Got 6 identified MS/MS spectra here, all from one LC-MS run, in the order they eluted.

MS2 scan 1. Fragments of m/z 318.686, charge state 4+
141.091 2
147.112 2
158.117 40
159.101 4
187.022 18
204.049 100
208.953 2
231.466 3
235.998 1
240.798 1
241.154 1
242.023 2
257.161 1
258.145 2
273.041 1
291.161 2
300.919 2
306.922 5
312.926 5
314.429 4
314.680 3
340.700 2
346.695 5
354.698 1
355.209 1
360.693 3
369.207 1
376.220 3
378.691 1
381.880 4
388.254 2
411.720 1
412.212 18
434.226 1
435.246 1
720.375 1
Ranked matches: {"KVRESHFLQK": "90%"}
Protein: Protein KHNYN (KHNYN, O15037) | Measured neutral mass: 1270.715 Da
Ions assigned: 147.112 [y1 +K] | 388.254 [y3 +LQ] | 381.880 [y9^3] | 257.161 [b4^2] | 369.207 [b6^2 +SH] | 258.145 [y2-NH3] | 720.375 [b6-NH3] | 360.693 [b6-NH3^2] | 434.226 [b7-NH3^2] | 314.429 [p-NH3^4] | 314.680 [p-NH3^4+i]

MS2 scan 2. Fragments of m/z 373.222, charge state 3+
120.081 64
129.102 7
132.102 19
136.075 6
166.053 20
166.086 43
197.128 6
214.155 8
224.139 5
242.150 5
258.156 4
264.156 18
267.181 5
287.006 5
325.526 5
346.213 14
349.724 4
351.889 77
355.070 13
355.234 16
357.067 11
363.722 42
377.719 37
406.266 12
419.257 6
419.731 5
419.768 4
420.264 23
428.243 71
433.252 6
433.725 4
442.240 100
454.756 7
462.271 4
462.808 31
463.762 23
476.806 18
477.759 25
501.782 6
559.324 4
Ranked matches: {"TRLAQRLIM(ox)": "90%"}
Protein: Sterol regulatory element-binding protein cleavage-activating protein (SCAP, Q12770) | Measured neutral mass: 1116.644 Da
Ions assigned: 166.053 [y1 +M(ox)] | 258.156 [b2 +TR] | 363.722 [b6^2] | 420.264 [b7^2 +L] | 476.806 [b8^2 +I] | 351.889 [p-CH4SO^3] | 559.324 [p^2]

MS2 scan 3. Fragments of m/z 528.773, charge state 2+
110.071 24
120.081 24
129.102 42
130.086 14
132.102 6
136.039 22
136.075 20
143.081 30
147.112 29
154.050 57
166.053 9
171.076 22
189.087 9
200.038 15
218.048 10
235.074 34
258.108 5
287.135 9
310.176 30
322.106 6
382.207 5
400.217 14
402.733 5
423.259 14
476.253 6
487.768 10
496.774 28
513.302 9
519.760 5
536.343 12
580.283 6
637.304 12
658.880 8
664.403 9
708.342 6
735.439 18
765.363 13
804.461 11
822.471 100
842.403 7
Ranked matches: {"SM(ox)SAQLLYK": "99%"}
Protein: Rabankyrin-5 (ANKFY1, Q9P2R3) | Measured neutral mass: 1055.531 Da
Ions assigned: 147.112 [y1 +K] | 310.176 [y2 +Y] | 423.259 [y3 +L] | 536.343 [y4 +L] | 664.403 [y5 +Q] | 735.439 [y6 +A] | 822.471 [y7 +S] | 235.074 [b2 +SM(ox)] | 322.106 [b3 +S] | 129.102 [y1-H2O] | 130.086 [y1-NH3] | 804.461 [y7-H2O] | 402.733 [y7-H2O^2] | 476.253 [y8-H2O^2] | 171.076 [b2-CH4SO] | 258.108 [b3-CH4SO] | 496.774 [p-CH4SO^2] | 287.135 [internal SAQ] | 400.217 [internal SAQL] | 136.075 [immonium Y]

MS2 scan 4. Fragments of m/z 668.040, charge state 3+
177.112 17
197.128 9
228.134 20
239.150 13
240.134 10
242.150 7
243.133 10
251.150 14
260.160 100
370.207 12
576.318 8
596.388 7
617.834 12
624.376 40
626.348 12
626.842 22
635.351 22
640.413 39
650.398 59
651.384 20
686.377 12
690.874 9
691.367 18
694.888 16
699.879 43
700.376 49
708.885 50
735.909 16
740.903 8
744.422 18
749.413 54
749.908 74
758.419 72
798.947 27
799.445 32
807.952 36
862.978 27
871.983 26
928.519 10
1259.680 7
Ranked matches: {"QKKEIHLYQTFVVQLQ": "90%"}
Protein: Cytokine receptor common subunit gamma (IL2RG, P31785) | Measured neutral mass: 2001.098 Da
Ions assigned: 260.160 [y2 +LQ] | 635.351 [b10^2] | 708.885 [b11^2 +F] | 758.419 [b12^2 +V] | 807.952 [b13^2 +V] | 871.983 [b14^2 +Q] | 928.519 [b15^2 +L] | 242.150 [y2-H2O] | 243.133 [y2-NH3] | 370.207 [y3-H2O] | 735.909 [y12-H2O^2] | 239.150 [b2-H2O] | 240.134 [b2-NH3] | 576.318 [b9-NH3^2] | 626.348 [b10-H2O^2] | 626.842 [b10-NH3^2] | 699.879 [b11-H2O^2] | 700.376 [b11-NH3^2] | 749.413 [b12-H2O^2] | 749.908 [b12-NH3^2] | 798.947 [b13-H2O^2] | 799.445 [b13-NH3^2] | 862.978 [b14-H2O^2] | 228.134 [internal VQ] | 251.150 [internal IH]

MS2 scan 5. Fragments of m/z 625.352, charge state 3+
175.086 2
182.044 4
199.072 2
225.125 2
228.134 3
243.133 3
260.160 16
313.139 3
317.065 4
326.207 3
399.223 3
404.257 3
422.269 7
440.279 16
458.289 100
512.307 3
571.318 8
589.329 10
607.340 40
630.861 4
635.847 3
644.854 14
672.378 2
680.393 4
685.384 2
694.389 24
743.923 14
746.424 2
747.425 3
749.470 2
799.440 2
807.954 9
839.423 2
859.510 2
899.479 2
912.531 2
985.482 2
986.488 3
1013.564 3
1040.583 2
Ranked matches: {"KKEIHLYQTFVVQLQ": "90%"}
Protein: Cytokine receptor common subunit gamma (IL2RG, P31785) | Measured neutral mass: 1873.034 Da
Ions assigned: 260.160 [y2 +LQ] | 749.470 [b6] | 912.531 [b7 +Y] | 1040.583 [b8 +Q] | 571.318 [b9^2 +T] | 644.854 [b10^2 +F] | 694.389 [b11^2 +V] | 743.923 [b12^2 +V] | 807.954 [b13^2 +Q] | 243.133 [y2-NH3] | 635.847 [b10-H2O^2] | 685.384 [b11-H2O^2] | 799.440 [b13-NH3^2]

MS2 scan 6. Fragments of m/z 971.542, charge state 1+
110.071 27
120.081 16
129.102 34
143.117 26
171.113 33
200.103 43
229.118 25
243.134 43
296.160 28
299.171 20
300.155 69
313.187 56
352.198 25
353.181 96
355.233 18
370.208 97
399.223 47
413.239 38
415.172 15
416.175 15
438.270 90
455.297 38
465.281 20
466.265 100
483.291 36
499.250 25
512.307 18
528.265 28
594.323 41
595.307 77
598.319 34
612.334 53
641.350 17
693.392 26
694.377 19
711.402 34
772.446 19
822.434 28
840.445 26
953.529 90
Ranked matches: {"QAIGIEVEL": "99%"}
Protein: Nuclear pore complex protein Nup205 (NUP205, Q92621) | Measured neutral mass: 970.535 Da
Ions assigned: 772.446 [y7] | 200.103 [b2 +QA] | 313.187 [b3 +I] | 370.208 [b4 +G] | 483.291 [b5 +I] | 612.334 [b6 +E] | 711.402 [b7 +V] | 840.445 [b8 +E] | 243.134 [y2-H2O] | 641.350 [y6-H2O] | 352.198 [b4-H2O] | 353.181 [b4-NH3] | 465.281 [b5-H2O] | 466.265 [b5-NH3] | 594.323 [b6-H2O] | 595.307 [b6-NH3] | 693.392 [b7-H2O] | 694.377 [b7-NH3] | 822.434 [b8-H2O] | 455.297 [a5] | 953.529 [p-H2O] | 143.117 [internal IG-CO] | 171.113 [internal IG] | 229.118 [internal EV] | 300.155 [internal GIE] | 355.233 [internal AIGI] | 399.223 [internal GIEV] | 413.239 [internal IGIE]

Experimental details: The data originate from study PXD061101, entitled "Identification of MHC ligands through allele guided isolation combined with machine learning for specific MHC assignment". Sample species: Homo sapiens. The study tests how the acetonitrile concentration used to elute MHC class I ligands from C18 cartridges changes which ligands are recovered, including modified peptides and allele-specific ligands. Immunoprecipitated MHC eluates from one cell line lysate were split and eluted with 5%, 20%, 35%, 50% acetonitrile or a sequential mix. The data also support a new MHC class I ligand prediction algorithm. Experimental condition: strain: LP-1; material: cell line MHC class I immunopeptides; extract: 50% acetonitrile C18 elution. There was no protease digestion in this experiment. Spectra were recorded on Q Exactive using HCD fragmentation.